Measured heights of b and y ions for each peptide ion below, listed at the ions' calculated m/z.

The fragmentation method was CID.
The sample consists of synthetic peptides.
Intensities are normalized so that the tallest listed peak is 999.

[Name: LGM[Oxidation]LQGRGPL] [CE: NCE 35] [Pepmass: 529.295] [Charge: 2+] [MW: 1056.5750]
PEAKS
[415.221, 999] [b_8²⁺]
[499.299, 783] [y_5]
[463.747, 509] [b_9²⁺]
[472.753, 407] [y_9²⁺]
[740.441, 370] [y_7]
[627.357, 332] [y_6]
[444.242, 268] [y_8²⁺]
[318.148, 261] [b_3]
[829.435, 211] [b_8]
[772.413, 196] [b_7]
[559.291, 192] [b_5]
[431.232, 162] [b_4]
[229.155, 134] [y_2]
[286.176, 116] [y_3]
[442.277, 107] [y_4]
[926.488, 42] [b_9]
[944.498, 40] [y_9]
[887.477, 24] [y_8]
[171.113, 20] [b_2]
[616.312, 19] [b_6]
[314.182, 13] [y_6²⁺]
[250.153, 2] [y_5²⁺]

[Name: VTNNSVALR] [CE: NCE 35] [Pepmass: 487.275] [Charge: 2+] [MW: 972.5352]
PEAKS
[773.426, 999] [y_7]
[359.240, 668] [y_3]
[458.309, 649] [y_4]
[659.383, 574] [y_6]
[545.341, 540] [y_5]
[437.741, 507] [y_8²⁺]
[429.209, 486] [b_4]
[175.119, 413] [y_1]
[201.123, 339] [b_2]
[387.217, 318] [y_7²⁺]
[288.203, 277] [y_2]
[874.474, 185] [y_8]
[516.241, 163] [b_5]
[799.431, 139] [b_8]
[686.347, 105] [b_7]
[330.195, 85] [y_6²⁺]
[615.310, 81] [b_6]
[315.166, 77] [b_3]
[273.174, 22] [y_5²⁺]

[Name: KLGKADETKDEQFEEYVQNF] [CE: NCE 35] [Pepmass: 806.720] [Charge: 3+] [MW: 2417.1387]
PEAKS
[1070.016, 999] [b_18²⁺]
[1145.529, 879] [y_19²⁺]
[745.878, 534] [b_13²⁺]
[1005.986, 467] [b_17²⁺]
[788.352, 320] [y_12²⁺]
[1127.037, 290] [b_19²⁺]
[956.452, 260] [b_16²⁺]
[874.921, 212] [b_15²⁺]
[742.409, 189] [b_7]
[670.320, 74] [y_5]
[608.314, 69] [b_11²⁺]
[1088.987, 64] [y_18²⁺]
[672.344, 63] [b_12²⁺]
[810.399, 60] [b_14²⁺]
[996.429, 60] [y_16²⁺]
[1075.473, 57] [y_8]
[928.405, 54] [y_7]
[613.367, 51] [b_6]
[960.910, 49] [y_15²⁺]
[408.188, 48] [y_3]
[280.129, 47] [y_2]
[903.397, 45] [y_14²⁺]
[507.256, 38] [y_4]
[543.793, 36] [b_10²⁺]
[971.552, 35] [b_9]
[1086.579, 32] [b_10]
[838.876, 30] [y_13²⁺]
[843.457, 26] [b_8]
[1060.476, 22] [y_17²⁺]
[486.280, 21] [b_9²⁺]
[1332.574, 18] [y_10]
[422.232, 14] [b_8²⁺]
[427.303, 13] [b_4]
[1215.622, 9] [b_11]
[498.340, 9] [b_5]
[299.208, 9] [b_3]
[1203.532, 8] [y_9]
[242.186, 7] [b_2]
[307.187, 5] [b_6²⁺]
[799.362, 4] [y_6]
[1343.680, 3] [b_12]
[1619.791, 3] [b_14]
[1447.601, 2] [y_11]
[1490.749, 1] [b_13]
[1676.744, 1] [y_13]
[1805.786, 1] [y_14]
[1748.834, 1] [b_15]